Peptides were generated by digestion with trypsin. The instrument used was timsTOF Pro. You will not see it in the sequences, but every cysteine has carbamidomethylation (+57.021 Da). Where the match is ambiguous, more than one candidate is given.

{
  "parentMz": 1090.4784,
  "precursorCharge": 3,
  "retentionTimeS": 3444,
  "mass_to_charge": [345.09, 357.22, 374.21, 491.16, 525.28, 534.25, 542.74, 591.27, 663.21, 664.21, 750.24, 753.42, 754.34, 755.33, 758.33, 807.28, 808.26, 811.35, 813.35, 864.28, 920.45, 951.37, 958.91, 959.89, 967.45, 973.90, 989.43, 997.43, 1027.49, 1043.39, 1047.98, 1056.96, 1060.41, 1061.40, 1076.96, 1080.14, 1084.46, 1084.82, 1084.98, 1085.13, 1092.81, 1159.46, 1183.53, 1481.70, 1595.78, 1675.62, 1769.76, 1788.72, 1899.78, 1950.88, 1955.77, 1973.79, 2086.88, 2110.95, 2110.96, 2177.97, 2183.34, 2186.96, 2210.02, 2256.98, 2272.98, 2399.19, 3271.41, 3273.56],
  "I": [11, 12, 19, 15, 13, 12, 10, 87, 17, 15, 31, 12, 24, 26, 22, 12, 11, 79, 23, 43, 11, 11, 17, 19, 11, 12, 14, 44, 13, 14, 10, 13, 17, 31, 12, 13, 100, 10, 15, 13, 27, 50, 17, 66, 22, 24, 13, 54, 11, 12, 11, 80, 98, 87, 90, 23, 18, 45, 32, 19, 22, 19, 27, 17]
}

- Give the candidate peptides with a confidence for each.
  DSCQGDSGGPVVCNNQLQGIVSWGYGCAQR [secure, 99%]

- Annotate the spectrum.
  1084.46 is y9, 2086.88 is b20, 2110.96 is y18, 591.27 is y5, 1973.79 is b19, 811.35 is y7, 1481.70 is y13, 1788.72 is b17, 1159.46 is b12, 997.43 is y8, 864.28 is b9, 2210.02 is y19, 750.24 is b7, 754.34 is y6, 1675.62 is b16, 2272.98 is b22, 374.21 is y3, 1183.53 is y10, 663.21 is b6, 1060.41 is b11, 491.16 is b4, 1043.39 is b11-NH3, 357.22 is internal GIVS, 534.25 is y4, 1899.78 is b18-NH3, 1955.77 is b19-H2O, 345.09 is b3-H2O, 967.45 is y17-NH3^2, 542.74 is y9^2, 1084.82 is prec-NH3^3

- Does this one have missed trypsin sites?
  No site was missed.

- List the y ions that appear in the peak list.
  y3, y4, y5, y6, y7, y8, y9, y10, y13, y18 and y19.

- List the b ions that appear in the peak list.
  b4, b6, b7, b9, b11, b12, b16, b17, b19, b20 and b22.